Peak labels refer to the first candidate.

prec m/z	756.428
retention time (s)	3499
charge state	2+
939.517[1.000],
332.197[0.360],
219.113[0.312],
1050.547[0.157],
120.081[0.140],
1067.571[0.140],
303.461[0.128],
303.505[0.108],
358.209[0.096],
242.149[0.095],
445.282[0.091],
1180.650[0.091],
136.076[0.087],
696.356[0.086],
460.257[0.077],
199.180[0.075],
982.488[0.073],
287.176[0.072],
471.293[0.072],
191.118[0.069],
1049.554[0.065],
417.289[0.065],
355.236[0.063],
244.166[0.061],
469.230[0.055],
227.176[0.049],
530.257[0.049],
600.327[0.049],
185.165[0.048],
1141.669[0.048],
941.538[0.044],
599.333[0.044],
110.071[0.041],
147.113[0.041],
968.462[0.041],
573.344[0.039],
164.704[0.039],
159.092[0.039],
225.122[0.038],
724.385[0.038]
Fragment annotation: [(147.113, "y1"), (244.166, "y2"), (358.209, "y3"), (471.293, "y4"), (600.327, "y5"), (939.517, "y8"), (1067.571, "y9"), (1180.650, "y10"), (219.113, "b2"), (332.197, "b3"), (445.282, "b4"), (573.344, "b5"), (1049.554, "y9-H2O"), (1050.547, "y9-NH3"), (191.118, "a2"), (417.289, "a4"), (199.180, "int(LL-CO)"), (227.176, "int(LL)"), (242.149, "int(LQ)"), (355.236, "int(LLQ)"), (469.230, "int(PELE)"), (696.356, "int(PELEIN)"), (120.081, "imm(F)")]
ID: FALLQPELEINPK, probability 0.99
Mods: none
Bonds covered: 9 of 12
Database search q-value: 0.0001

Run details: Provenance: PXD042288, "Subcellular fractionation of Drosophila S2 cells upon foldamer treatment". Origin (species): Drosophila melanogaster. Recorded for this sample: material: cultured cells; medium: Schneider's Drosophila medium; time: 48 h. Proteolysis: trypsin. Measured on Q Exactive HF (HCD).